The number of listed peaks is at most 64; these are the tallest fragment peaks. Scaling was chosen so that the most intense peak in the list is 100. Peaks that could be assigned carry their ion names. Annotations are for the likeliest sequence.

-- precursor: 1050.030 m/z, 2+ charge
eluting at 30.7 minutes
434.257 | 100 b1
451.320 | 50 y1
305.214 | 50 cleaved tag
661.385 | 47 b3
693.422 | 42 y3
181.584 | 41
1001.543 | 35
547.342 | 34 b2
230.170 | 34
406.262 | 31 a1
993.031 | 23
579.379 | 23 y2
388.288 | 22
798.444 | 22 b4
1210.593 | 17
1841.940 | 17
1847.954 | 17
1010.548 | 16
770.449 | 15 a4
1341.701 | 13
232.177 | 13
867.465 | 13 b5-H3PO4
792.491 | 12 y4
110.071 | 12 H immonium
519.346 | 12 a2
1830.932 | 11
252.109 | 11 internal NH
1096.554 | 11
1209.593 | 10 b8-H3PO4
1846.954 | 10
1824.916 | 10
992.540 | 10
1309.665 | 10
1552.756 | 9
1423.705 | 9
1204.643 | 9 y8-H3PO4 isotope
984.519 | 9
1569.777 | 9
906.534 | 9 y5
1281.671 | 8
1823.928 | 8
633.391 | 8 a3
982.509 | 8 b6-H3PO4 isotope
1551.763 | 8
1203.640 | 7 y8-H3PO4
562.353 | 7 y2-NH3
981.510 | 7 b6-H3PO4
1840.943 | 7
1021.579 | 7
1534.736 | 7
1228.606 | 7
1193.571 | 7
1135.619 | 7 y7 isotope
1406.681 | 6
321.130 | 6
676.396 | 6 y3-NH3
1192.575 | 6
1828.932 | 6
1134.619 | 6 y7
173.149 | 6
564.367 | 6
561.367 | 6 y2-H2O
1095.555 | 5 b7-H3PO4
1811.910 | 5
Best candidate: [TMTpro]-EINHS[Phospho]NNNVNQK[TMTpro], 0.99
Modifications: a TMTpro tag on the N-terminus, phosphorylation on S5 and a TMTpro tag on K12 | Monoisotopic mass: 2098.0454 Da | Explained intensity: 56% | Bonds covered: 10 of 11 | From protein: Basal complex transmembrane protein 2 (PF3D7_0704100, C0H4K4) | Order not shown by the fragments: none

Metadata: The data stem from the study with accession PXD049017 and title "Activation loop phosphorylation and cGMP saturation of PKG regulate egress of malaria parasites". This one is from Plasmodium falciparum 3D7. Sample conditions: strain: 3D7; material: schizonts; treatment: compound 2 for 2 h then washout for 15 min; extract: phosphopeptides (SMOAC TiO2 and Fe-NTA), high pH reversed-phase fraction; tmt mix: PKG-GFP control, pkg T695A and pkg T695E lines (rapamycin treated), 3 biological x 2 technical replicates; fraction: 4. The digesting enzyme was trypsin. Acquisition details: instrument Orbitrap Eclipse, fragmentation HCD.